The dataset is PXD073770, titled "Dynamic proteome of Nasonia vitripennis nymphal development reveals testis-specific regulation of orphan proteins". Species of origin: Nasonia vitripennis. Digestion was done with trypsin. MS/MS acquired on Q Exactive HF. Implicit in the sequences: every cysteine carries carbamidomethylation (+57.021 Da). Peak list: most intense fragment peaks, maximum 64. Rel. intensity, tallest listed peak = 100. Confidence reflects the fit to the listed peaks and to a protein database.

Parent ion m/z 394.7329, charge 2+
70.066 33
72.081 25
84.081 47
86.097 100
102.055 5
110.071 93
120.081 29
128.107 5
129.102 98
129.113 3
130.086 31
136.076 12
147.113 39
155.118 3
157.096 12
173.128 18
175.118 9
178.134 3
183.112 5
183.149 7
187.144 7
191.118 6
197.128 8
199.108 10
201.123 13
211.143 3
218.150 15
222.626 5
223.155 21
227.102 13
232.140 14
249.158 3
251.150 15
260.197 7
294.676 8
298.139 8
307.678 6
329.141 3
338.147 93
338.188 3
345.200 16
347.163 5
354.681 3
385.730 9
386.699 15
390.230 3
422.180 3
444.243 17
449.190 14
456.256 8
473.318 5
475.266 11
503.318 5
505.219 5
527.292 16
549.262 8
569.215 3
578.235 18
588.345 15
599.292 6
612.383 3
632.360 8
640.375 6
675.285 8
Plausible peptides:
* VTLKDGR 0.90
Formula: C33H61N11O11; Calculated monoisotopic mass: 787.4552 Da; Mass error: -5.0 ppm; Cleavages seen: 6 of 6; Protein: Glucose-methanol-choline oxidoreductase N-terminal domain-containing protein (A0A7M7IUA2); Order not shown by the fragments: none
Matched peaks: 72.081 imm. V; 84.081 imm. K-17; 86.097 imm. L/I; 129.113 imm. R; 173.128 a2; 175.118 y1; 183.112 b2-18; 201.123 b2; 232.140 y2; 294.676 y5^2; 307.678 b6^2; 345.200 y6^2; 347.163 y3; 385.730 prec-18^2; 475.266 y4; 588.345 y5